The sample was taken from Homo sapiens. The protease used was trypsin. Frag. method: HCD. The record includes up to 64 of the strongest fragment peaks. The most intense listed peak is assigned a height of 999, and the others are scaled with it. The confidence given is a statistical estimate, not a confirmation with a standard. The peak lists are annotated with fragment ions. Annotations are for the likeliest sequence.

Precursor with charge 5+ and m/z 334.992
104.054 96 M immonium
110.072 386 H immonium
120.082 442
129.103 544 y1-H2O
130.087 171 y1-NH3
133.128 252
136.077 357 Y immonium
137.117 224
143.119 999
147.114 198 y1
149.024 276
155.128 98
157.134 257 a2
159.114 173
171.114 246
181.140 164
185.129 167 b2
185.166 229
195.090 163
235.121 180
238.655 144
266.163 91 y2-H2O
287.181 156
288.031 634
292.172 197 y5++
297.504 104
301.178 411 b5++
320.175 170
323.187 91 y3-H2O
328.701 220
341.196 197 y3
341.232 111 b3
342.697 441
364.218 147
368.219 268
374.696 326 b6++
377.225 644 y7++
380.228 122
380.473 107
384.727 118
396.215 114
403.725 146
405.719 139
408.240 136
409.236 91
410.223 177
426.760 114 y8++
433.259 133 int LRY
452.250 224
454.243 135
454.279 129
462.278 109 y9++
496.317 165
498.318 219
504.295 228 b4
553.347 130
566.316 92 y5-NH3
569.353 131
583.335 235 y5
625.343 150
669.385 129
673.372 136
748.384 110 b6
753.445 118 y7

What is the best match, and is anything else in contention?
ALRYPM(+15.99)AVGLNKGHK, probability 99%